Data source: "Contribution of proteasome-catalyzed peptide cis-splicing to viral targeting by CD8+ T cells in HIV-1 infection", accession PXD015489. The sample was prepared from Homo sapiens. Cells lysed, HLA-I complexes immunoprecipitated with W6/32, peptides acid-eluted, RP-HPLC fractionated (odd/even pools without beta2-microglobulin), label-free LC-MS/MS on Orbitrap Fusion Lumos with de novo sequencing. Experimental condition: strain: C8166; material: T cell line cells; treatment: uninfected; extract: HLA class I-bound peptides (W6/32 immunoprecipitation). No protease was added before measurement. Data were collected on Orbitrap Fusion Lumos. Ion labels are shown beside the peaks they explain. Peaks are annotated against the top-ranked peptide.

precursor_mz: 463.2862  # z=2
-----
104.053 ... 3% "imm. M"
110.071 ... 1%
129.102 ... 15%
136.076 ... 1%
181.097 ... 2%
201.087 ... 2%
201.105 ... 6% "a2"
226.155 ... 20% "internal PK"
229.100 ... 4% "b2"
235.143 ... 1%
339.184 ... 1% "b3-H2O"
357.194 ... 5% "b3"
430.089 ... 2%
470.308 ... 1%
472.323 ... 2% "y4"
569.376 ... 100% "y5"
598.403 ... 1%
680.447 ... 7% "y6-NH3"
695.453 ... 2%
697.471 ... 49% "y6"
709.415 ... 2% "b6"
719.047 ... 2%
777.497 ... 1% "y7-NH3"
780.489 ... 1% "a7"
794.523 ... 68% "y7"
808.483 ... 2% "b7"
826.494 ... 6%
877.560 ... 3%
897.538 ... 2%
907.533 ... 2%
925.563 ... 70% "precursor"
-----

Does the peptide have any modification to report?
No.

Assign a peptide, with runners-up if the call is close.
{"MPKPVRVV": "99%"}